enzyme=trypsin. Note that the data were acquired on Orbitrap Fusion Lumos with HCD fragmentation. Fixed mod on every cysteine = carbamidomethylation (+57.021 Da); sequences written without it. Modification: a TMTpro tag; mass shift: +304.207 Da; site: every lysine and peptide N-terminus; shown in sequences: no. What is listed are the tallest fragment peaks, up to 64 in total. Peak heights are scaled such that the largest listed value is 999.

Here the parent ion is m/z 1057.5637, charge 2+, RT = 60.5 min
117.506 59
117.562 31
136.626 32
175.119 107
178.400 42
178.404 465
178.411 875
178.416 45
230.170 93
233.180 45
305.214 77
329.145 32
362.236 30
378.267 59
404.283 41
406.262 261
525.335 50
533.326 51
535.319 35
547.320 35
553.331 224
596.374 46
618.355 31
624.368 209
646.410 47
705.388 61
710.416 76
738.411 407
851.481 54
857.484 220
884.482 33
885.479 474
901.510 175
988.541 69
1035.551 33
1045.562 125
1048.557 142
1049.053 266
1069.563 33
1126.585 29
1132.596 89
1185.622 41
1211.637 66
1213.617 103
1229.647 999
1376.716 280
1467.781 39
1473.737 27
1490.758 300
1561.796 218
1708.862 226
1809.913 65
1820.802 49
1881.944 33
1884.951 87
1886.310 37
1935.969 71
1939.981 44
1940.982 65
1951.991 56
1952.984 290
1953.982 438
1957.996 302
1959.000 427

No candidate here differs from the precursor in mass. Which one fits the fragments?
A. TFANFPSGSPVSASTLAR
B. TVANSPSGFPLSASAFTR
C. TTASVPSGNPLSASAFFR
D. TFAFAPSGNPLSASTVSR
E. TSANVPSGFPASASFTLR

Option A.

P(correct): 99%
Fragment assignments:
175.119  y(1)
547.320  y(5)
618.355  y(6)
705.388  y(7)
901.510  y(9)
988.541  y(10)
1045.562  y(11)
1132.596  y(12)
1229.647  y(13)
1376.716  y(14)
1490.758  y(15)
1561.796  y(16)
1708.862  y(17)
406.262  b(1)
553.331  b(2)
624.368  b(3)
738.411  b(4)
885.479  b(5)
1069.563  b(7)
1126.585  b(8)
1213.617  b(9)
884.482  y(9)-NH3
1211.637  y(13)-H2O
1473.737  y(15)-NH3
535.319  b(2)-H2O
378.267  a(1)
525.335  a(2)
596.374  a(3)
710.416  a(4)
857.484  a(5)
1185.622  a(9)
1048.557  parent-H2O^2+
1049.053  parent-NH3^2+
329.145  int(PSGS)
305.214  cleaved tag